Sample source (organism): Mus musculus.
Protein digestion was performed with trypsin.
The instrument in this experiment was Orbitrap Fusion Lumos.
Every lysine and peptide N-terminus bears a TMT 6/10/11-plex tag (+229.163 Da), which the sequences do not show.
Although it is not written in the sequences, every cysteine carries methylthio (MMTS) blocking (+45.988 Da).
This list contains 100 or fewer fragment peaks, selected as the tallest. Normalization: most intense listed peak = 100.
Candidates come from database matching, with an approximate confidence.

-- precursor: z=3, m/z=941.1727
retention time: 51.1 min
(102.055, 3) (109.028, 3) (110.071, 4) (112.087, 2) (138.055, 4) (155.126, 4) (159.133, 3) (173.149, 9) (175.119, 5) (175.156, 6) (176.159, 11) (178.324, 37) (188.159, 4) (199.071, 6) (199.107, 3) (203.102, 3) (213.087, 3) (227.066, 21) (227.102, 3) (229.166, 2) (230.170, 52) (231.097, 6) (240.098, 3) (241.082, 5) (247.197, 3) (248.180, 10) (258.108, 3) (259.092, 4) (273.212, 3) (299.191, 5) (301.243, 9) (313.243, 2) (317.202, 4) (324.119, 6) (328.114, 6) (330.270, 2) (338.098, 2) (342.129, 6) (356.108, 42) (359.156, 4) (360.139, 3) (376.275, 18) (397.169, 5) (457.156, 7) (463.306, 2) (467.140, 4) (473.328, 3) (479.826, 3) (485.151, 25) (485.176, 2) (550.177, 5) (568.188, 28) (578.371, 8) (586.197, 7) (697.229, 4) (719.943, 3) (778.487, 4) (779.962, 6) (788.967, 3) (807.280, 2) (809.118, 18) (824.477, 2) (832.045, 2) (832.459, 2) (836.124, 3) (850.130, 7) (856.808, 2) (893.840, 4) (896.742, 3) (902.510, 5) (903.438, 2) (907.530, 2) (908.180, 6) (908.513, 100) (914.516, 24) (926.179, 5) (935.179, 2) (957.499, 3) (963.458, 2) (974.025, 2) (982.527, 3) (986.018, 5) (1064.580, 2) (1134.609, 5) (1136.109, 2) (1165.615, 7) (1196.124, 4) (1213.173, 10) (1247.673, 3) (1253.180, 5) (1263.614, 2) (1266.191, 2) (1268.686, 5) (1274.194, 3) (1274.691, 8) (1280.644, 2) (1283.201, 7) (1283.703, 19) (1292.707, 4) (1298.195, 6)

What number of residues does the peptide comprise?
16 residues in total.

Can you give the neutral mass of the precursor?
2820.496 Da = 3 × (m/z − 1.00728).

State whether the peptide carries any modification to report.
Yes. The peptide carries the following: phosphorylation on S1.

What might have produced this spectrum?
{"S[Phospho]PKGEFKDEEETVTTK": "99%"}

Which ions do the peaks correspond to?
102.055	immonium E
230.170	intact tag
342.129	int EET-18
360.139	int EET
376.275	y(1)
397.169	b(1)
578.371	y(3)
778.487	y(5)
779.962	b(8)-98^2
809.118	y(15)^3
907.530	y(6)
935.179	precursor-18^3
957.499	y(12)^2
986.018	y(13)^2
1165.615	y(8)
1213.173	y(15)^2
1263.614	y(9)-17
1280.644	y(9)